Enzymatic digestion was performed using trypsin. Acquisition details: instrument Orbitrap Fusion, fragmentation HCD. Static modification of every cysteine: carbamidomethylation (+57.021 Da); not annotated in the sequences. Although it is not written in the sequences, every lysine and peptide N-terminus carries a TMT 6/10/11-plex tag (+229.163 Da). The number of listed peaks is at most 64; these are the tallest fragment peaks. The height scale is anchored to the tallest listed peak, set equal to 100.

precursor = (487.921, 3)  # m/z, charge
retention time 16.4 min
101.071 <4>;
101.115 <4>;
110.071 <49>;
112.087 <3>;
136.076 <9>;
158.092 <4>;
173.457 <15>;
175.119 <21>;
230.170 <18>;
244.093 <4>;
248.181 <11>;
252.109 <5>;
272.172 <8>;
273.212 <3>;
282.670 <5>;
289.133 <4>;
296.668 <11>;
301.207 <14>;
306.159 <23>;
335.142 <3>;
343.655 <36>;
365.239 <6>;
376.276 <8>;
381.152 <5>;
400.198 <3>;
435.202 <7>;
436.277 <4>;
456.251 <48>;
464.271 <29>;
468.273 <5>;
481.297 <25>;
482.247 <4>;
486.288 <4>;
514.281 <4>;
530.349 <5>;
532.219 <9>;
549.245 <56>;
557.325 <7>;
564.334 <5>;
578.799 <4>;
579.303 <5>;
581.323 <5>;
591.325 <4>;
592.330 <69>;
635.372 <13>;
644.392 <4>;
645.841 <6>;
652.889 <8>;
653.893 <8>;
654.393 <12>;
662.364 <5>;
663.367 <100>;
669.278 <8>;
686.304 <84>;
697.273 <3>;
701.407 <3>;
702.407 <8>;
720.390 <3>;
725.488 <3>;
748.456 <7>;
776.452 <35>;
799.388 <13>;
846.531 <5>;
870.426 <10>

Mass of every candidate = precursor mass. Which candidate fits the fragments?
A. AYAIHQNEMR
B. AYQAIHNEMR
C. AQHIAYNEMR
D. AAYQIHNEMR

Chosen: B (AYQAIHNEMR). Matched b and y ions stand at 8 for A, 16 for B, 7 for C and 13 for D.

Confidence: almost certain
Interpreted peaks: Imm-Q = 101.071; Imm-H = 110.071; Imm-R-NH3 = 112.087; Imm-Y = 136.076; y1-NH3 = 158.092; y1 = 175.119; tag ion = 230.170; NE internal = 244.093; HN internal = 252.109; a1 = 273.212; y2-NH3 = 289.133; b1 = 301.207; y2 = 306.159; y5-NH3(2+) = 335.142; y5(2+) = 343.655; HNE internal = 381.152; y6(2+) = 400.198; y3 = 435.202; a2 = 436.277; b2 = 464.271; precursor-NH3(3+) = 482.247; b7(2+) = 514.281; y4-NH3 = 532.219; y4 = 549.245; a3 = 564.334; b8(2+) = 578.799; b8(2+) M+1 = 579.303; b3 = 592.330; a4 = 635.372; b4 = 663.367; y5-NH3 = 669.278; y5 = 686.304; a5 = 748.456; b5 = 776.452; y6 = 799.388; y7 = 870.426